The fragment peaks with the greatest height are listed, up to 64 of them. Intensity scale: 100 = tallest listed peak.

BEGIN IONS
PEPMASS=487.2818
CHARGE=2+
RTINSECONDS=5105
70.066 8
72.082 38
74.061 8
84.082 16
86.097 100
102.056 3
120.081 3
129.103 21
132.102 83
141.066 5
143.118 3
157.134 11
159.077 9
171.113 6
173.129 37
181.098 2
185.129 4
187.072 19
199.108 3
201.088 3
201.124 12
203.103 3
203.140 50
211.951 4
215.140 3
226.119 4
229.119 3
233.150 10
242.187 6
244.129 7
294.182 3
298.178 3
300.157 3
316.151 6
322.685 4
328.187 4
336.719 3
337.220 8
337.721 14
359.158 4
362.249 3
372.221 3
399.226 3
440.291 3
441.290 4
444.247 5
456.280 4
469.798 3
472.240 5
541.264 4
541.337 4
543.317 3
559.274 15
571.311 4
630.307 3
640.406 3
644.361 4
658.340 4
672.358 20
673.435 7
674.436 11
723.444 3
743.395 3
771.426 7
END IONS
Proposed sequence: SLDKDIVAL
Match confidence: 99%
Formula: C43H76N10O15; Precursor mass error: -0.1 ppm; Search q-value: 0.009; Protein match: DNA topoisomerase 2-alpha (TOP2A, P11388); Position in protein: 230-238; Organism: Homo sapiens; Measured neutral mass: 972.549 Da
Interpreted peaks: y(1) at 132.102 | y(2) at 203.140 | b(2) at 201.124 | b(3) at 316.151 | b(4) at 444.247 | b(5) at 559.274 | b(6) at 672.358 | b(7) at 771.426 | y(2)-H2O at 185.129 | y(6)-H2O at 640.406 | b(5)-H2O at 541.264 | a(2) at 173.129 | a(6) at 644.361 | internal VA-CO at 143.118 | internal VA at 171.113 | internal LD at 229.119 | internal DK at 244.129 | internal DIV at 328.187 | internal DKD at 359.158 | internal DIVA at 399.226 | internal KDIV at 456.280 | internal LDKD at 472.240 | Imm-V at 72.082 | Imm-K-NH3 at 84.082 | Imm-L/I at 86.097

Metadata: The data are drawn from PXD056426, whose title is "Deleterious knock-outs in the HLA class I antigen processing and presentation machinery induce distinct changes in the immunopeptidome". Sample species: Homo sapiens. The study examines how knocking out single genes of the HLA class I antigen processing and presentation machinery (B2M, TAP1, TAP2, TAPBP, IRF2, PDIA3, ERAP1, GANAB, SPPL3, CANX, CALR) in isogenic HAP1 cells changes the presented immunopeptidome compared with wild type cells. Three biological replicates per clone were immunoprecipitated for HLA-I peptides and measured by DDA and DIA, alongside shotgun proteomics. The analysis was done without digesting the sample with a protease. Instrument: Q Exactive HF, HCD.